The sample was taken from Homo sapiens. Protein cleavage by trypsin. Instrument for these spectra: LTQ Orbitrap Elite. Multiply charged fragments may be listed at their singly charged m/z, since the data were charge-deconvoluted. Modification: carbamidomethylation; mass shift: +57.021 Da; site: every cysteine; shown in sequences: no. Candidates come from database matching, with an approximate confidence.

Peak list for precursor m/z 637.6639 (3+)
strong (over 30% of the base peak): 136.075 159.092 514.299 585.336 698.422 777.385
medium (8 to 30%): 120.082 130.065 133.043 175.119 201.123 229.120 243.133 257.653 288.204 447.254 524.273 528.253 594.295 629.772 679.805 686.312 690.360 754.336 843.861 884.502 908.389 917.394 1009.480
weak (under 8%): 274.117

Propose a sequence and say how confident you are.
LNHYPVESSWIAPELR 99%

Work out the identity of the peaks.
- 175.119: y(1)
- 288.204: y(2)
- 514.299: y(4)
- 257.653: y(4)^2
- 585.336: y(5)
- 698.422: y(6)
- 884.502: y(7)
- 528.253: b(4)
- 1009.480: b(9)-18
- 201.123: internal VE-28
- 229.120: internal VE
- 243.133: internal EL
- 274.117: internal SW
- 686.312: internal PVESSW
- 136.075: Imm-Y
- 159.092: Imm-W

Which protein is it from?
ATP-dependent RNA helicase DHX30 (DHX30, Q7L2E3), residues 362 to 377.

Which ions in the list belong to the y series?
y1, y2, y4, y5, y6 and y7.